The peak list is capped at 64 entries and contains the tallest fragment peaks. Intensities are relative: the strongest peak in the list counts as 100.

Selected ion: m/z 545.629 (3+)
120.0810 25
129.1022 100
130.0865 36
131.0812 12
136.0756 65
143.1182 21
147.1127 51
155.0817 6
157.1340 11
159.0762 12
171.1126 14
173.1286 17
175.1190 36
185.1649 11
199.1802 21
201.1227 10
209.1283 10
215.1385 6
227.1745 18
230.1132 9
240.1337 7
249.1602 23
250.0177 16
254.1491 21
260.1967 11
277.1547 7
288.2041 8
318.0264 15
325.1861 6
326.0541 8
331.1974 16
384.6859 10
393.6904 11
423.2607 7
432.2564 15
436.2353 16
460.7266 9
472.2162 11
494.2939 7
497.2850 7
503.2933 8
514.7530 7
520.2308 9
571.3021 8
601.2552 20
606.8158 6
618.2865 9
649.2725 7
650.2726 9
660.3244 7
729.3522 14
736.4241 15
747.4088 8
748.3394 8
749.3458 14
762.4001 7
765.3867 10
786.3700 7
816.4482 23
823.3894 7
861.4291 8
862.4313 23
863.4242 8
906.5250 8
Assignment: GREEEKGIELAYLK, probability 99%
Formula: C72H119N19O24
Calculated monoisotopic mass: 1633.8675 Da
Cleavages seen: 10 of 13
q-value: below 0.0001
Protein: Deoxyguanosine kinase (Dguok, D3ZDE4)
Location: 263-276
Stretches of unproven order: G1-E4
Matched peaks:
120.0810 25 none
129.1022 100 y1-18
130.0865 36 y1-17
131.0812 12 none
136.0756 65 Imm-Y
143.1182 21 none
147.1127 51 y1
155.0817 6 none
157.1340 11 none
159.0762 12 none
171.1126 14 none
173.1286 17 none
175.1190 36 none
185.1649 11 none
199.1802 21 none
201.1227 10 none
209.1283 10 none
215.1385 6 none
227.1745 18 none
230.1132 9 none
240.1337 7 none
249.1602 23 none
250.0177 16 none
254.1491 21 none
260.1967 11 y2
277.1547 7 none
288.2041 8 none
318.0264 15 none
325.1861 6 none
326.0541 8 none
331.1974 16 none
384.6859 10 b7-18^2
393.6904 11 b7^2
423.2607 7 y3
432.2564 15 none
436.2353 16 none
460.7266 9 none
472.2162 11 b4
494.2939 7 y4
497.2850 7 none
503.2933 8 none
514.7530 7 b9^2
520.2308 9 none
571.3021 8 b10^2
601.2552 20 b5
606.8158 6 b11^2
618.2865 9 none
649.2725 7 none
650.2726 9 none
660.3244 7 none
729.3522 14 b6
736.4241 15 y6
747.4088 8 none
748.3394 8 none
749.3458 14 none
762.4001 7 none
765.3867 10 none
786.3700 7 b7
816.4482 23 none
823.3894 7 none
861.4291 8 none
862.4313 23 none
863.4242 8 none
906.5250 8 y8

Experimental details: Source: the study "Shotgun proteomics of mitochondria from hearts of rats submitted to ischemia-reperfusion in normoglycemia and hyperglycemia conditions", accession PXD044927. This sample is of Rattus norvegicus origin. Experimental condition: material: cardiac mitochondria; treatment: ex vivo ischemia-reperfusion; medium: hyperglycemic Krebs-Henseleit buffer. Proteins were subjected to digestion with trypsin. Data acquired on Q Exactive HF.